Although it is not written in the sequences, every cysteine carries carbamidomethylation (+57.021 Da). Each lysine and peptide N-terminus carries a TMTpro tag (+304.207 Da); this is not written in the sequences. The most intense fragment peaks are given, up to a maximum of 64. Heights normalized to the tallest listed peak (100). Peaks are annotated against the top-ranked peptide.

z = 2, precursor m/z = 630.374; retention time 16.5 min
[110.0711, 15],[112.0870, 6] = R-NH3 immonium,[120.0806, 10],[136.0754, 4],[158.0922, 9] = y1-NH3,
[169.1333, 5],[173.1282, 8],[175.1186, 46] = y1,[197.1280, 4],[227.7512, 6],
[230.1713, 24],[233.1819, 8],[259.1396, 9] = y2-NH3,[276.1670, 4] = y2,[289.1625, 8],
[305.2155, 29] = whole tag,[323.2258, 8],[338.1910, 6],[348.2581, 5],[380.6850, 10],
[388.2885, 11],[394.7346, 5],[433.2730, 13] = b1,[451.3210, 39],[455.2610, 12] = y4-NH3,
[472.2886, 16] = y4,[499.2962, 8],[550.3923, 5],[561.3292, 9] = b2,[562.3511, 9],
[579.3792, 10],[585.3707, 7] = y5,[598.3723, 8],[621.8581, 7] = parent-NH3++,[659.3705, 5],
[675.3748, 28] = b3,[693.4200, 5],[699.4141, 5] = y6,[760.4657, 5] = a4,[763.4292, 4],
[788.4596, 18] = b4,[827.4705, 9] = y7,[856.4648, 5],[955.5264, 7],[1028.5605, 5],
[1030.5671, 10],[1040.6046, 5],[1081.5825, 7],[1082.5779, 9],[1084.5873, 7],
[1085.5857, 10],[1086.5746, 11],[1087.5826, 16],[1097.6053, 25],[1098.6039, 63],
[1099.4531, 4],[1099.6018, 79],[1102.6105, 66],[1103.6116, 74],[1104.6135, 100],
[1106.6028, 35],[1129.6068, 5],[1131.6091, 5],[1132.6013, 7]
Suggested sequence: QQNLPVTR
Match confidence: confident, 99%
PTMs: only the fixed ones
Chemical formula: C48[13C]7H95N15[15N]2O16
Calculated monoisotopic mass: 1258.7318 Da
Explained intensity: 23%
Protein: Sec1 family domain-containing protein 1 (SCFD1, Q8WVM8)
Protein's organism: Homo sapiens
Measured neutral mass: 1258.733 Da

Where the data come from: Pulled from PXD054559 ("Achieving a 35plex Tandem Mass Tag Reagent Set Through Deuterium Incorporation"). The sample was obtained from Homo sapiens. Digestion of the proteins employed trypsin. Peptides were fragmented with HCD.